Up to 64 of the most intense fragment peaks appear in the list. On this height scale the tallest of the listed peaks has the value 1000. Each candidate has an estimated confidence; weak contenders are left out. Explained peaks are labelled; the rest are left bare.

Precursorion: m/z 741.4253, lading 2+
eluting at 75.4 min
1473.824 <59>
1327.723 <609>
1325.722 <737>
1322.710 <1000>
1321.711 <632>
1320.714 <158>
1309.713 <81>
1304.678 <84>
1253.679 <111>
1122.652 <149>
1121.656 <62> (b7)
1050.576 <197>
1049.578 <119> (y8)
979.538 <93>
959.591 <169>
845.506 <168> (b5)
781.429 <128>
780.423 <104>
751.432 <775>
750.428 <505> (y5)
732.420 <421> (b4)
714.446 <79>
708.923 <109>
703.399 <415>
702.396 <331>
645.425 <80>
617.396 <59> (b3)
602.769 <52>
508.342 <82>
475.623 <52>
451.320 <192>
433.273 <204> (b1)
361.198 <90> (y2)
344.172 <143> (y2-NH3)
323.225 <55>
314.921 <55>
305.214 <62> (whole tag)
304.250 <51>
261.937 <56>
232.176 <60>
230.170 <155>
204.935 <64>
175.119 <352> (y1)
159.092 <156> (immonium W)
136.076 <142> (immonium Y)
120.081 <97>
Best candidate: [TMTpro]-QAIDLLYWR
Confidence in the match: near certain
Modified residues: a TMTpro tag on the N-terminus | Precursor mass error: -0.2 ppm | Explained intensity: 26% | Bonds covered: 6 of 8 | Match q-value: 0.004 | Protein: Reticulon (Rtn1, A3QM89) | Measured neutral mass: 1480.836 Da | Specificity: one end was not made by the enzyme | Residues whose order the peaks leave open: A2-I3, L6-Y7

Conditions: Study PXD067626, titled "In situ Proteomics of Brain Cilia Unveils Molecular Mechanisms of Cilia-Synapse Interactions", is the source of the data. Biological source: Mus musculus. Proximity biotinylation with an Arl13b-TurboID knock-in mouse was used to map the proteome of primary cilia in brain and compare it with kidney cilia. Streptavidin-enriched biotinylated proteins from TurboID and control tissues were quantified by multiplexed TMTpro proteomics after high-pH fractionation. The sample: extract: streptavidin-enriched biotinylated proteins; fraction: fraction 9. Proteins were cut into peptides with trypsin. Fragmentation technique: HCD.